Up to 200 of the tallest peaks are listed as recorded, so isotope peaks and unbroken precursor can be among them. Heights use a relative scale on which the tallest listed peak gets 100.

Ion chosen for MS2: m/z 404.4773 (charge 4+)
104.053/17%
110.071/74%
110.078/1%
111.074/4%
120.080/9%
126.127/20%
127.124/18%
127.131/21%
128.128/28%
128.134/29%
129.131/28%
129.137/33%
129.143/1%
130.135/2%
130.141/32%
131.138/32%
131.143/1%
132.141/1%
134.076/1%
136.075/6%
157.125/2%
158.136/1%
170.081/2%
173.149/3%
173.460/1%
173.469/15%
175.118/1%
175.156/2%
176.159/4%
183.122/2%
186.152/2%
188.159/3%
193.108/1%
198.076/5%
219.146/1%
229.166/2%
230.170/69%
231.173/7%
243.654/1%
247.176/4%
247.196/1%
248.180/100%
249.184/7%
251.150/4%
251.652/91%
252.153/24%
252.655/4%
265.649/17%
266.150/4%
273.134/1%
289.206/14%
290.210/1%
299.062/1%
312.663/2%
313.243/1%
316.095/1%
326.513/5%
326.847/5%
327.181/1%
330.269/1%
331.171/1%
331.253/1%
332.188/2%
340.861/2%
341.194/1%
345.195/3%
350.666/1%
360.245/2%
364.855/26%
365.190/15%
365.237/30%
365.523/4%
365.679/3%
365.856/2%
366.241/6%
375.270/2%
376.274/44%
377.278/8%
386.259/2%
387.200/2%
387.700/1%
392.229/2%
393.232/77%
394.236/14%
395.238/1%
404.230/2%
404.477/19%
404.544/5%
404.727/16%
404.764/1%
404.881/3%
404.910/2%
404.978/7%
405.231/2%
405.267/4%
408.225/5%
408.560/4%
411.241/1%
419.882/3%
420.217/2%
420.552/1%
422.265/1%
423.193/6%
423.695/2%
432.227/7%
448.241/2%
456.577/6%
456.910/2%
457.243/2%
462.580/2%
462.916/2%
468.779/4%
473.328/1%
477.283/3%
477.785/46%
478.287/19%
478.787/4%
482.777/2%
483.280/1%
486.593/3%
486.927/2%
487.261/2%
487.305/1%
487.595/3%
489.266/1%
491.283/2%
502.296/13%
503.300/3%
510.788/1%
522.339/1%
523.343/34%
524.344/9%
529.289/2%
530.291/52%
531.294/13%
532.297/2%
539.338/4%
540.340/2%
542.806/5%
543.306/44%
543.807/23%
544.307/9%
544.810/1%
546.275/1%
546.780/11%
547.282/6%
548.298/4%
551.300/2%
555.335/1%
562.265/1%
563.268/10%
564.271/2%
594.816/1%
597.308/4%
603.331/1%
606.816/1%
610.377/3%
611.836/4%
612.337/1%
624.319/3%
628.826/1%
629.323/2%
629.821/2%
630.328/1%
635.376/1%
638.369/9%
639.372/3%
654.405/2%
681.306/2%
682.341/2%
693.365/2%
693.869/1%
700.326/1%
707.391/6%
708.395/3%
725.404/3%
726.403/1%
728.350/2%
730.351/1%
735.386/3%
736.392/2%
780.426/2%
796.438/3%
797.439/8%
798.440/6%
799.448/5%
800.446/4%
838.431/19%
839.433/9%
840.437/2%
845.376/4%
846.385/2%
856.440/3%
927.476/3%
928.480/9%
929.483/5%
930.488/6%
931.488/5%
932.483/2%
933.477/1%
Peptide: (tmt)-YAREVEDFK(tmt)
Assignment confidence: long shot, 30%
Could also be: something unlisted (likely, 70%)
Measured neutral mass: 1613.880 Da
Assigned peaks:
- y(1), 376.27
- y(2), 523.34
- y(3), 638.37
- y(8)²⁺, 611.84
- y(8)³⁺, 408.23
- b(1), 393.23
- b(6)²⁺, 489.27
- b(7)²⁺, 546.78
- a(1), 365.24
- precursor⁴⁺, 404.48
- immonium F, 120.08
- immonium Y, 136.08
- cleaved tag, 230.17
- reporter ion, 126.13
- reporter ion, 127.12
- reporter ion, 127.13
- reporter ion, 128.13
- reporter ion, 128.13
- reporter ion, 129.13
- reporter ion, 129.14
- reporter ion, 129.14
- reporter ion, 130.14
- reporter ion, 130.14
- reporter ion, 131.14
- reporter ion, 131.14
- reporter ion isotope, 132.14
- cleaved tag isotope, 231.17
- y(1) isotope, 377.28
- b(1) isotope, 394.24
- b(1) 2nd isotope, 395.24
- precursor⁴⁺ isotope, 404.73
- y(8)³⁺ isotope, 408.56
- y(2) isotope, 524.34
- b(7)²⁺ isotope, 547.28
- y(8)²⁺ isotope, 612.34
- y(3) isotope, 639.37

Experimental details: Sample organism: Thermochaetoides thermophila. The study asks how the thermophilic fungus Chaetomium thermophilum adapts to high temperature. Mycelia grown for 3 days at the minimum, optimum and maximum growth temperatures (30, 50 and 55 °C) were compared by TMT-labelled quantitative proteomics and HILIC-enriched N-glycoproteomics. Proteins were subjected to digestion with trypsin. MS instrument: Q Exactive Plus | fragmentation: HCD.